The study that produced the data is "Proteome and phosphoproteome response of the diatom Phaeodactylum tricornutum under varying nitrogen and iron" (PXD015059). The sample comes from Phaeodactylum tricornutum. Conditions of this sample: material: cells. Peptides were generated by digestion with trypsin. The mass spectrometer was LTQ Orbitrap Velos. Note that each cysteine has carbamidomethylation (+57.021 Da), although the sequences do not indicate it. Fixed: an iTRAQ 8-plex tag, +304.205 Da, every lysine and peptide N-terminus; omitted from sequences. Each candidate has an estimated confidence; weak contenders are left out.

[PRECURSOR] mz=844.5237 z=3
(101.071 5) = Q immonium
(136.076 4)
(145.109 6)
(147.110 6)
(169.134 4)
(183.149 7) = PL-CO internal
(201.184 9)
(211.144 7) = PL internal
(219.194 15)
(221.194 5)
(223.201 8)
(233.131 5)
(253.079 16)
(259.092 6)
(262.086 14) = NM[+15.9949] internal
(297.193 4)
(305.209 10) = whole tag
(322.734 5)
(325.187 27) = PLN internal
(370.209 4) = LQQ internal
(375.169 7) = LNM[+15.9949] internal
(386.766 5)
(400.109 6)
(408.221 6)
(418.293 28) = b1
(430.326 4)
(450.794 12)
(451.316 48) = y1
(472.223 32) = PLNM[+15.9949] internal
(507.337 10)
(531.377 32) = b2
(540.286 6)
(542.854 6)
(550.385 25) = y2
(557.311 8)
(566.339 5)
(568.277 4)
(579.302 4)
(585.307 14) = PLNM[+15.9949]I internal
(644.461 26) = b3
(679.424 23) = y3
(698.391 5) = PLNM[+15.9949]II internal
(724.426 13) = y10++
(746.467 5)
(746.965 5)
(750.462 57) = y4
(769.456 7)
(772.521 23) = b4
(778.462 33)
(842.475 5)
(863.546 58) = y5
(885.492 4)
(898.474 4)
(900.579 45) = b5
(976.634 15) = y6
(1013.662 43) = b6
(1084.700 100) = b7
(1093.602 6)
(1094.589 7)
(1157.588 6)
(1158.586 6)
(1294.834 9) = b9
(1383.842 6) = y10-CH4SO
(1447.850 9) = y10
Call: IILQQLAPLNM[+15.9949]IIAEVK
Probability: 0.99
Monoisotopic mass: 2530.5382 Da; Mass error: +4.4 ppm; Precursor neutral mass: 2530.549 Da; Residues whose order the peaks leave open: P8-L9, N10-M11